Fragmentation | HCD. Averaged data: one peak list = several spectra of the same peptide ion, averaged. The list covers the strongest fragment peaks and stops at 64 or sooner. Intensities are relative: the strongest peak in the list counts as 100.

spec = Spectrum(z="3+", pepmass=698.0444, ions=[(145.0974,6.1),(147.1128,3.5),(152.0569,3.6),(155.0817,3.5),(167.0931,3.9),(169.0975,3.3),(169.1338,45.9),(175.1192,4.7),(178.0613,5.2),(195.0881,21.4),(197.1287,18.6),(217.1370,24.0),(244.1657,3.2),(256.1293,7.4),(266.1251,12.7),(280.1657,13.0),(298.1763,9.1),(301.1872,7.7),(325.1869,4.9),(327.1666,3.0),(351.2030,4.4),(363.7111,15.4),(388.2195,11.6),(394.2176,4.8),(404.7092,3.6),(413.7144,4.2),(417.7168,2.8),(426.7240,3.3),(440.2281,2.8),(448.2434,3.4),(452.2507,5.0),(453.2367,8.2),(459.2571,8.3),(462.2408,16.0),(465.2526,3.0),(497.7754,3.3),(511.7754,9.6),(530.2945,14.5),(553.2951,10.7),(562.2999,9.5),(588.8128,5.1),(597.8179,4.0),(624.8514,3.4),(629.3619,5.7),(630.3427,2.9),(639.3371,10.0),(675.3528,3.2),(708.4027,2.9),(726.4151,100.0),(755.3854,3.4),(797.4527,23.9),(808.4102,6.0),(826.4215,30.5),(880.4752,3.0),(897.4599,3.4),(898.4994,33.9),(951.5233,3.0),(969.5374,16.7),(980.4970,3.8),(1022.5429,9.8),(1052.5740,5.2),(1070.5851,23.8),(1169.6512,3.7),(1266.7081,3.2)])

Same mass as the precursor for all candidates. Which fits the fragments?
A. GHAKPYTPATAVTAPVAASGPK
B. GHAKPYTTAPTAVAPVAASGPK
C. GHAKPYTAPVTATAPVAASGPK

C
Matched b and y ions stand at 19 for A, 14 for B and 26 for C.

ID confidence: 99%
Fragment ions: 147.1128 = y1, 244.1657 = y2, 301.1872 = y3, 388.2195 = y4, 459.2571 = y5, 530.2945 = y6, 629.3619 = y7, 726.4151 = y8, 363.7111 = y8(2+), 797.4527 = y9, 898.4994 = y10, 969.5374 = y11, 1070.5851 = y12, 1169.6512 = y13, 1266.7081 = y14, 195.0881 = b2, 266.1251 = b3, 394.2176 = b4, 755.3854 = b7, 826.4215 = b8, 413.7144 = b8(2+), 462.2408 = b9(2+), 1022.5429 = b10, 511.7754 = b10(2+), 562.2999 = b11(2+), 597.8179 = b12(2+), 708.4027 = y8-H2O, 951.5233 = y11-H2O, 1052.5740 = y12-H2O, 624.8514 = y14-H2O(2+), 808.4102 = b8-H2O, 404.7092 = b8-H2O(2+), 453.2367 = b9-H2O(2+), 553.2951 = b11-H2O(2+), 588.8128 = b12-H2O(2+), 639.3371 = b13-H2O(2+), 675.3528 = b14-NH3(2+), 167.0931 = a2, 155.0817 = internal GP, 169.0975 = internal AP, 169.1338 = internal PV-CO, 197.1287 = internal PV, 280.1657 = internal PVT-H2O, 298.1763 = internal PVT